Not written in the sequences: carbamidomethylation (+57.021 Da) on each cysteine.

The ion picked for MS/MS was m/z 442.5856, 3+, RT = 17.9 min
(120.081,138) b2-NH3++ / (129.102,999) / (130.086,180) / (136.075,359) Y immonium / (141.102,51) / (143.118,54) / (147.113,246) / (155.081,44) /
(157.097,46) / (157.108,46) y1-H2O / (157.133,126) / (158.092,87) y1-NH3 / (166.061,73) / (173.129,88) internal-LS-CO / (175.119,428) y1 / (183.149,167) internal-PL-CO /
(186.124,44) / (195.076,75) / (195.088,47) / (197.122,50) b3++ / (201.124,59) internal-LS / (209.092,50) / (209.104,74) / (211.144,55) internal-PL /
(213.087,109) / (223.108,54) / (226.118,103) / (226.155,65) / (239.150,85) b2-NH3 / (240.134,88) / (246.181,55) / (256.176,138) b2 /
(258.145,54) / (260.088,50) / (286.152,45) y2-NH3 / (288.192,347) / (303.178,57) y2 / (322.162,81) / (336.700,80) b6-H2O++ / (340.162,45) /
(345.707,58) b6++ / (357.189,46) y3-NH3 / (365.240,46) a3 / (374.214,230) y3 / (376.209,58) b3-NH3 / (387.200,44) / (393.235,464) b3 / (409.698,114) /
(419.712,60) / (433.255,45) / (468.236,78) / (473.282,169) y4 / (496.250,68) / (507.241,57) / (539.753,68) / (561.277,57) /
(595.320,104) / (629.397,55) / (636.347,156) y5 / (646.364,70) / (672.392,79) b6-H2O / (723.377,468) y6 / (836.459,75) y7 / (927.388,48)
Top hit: VRHPLSYVAQR
Estimated probability: 0.99
Modified residues: none | Elemental formula: C59H96N20O15 | Monoisotopic mass: 1324.7364 Da | Backbone bonds with an ion: 9 of 10 | From protein: V-type immunoglobulin domain-containing suppressor of T-cell activation (VSIR, Q9H7M9) | Taxon: Homo sapiens | Order not shown by the fragments: V1-R2

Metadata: organism=Homo sapiens. Conditions of this sample: clinical group: histologically normal; time: adult; material: natural killer cells; extract: basic reversed-phase peptide fractionation; method: basic reversed-phase fractionation, LTQ Orbitrap Elite; fraction: 21. Enzyme: trypsin. Fragmentation type: HCD.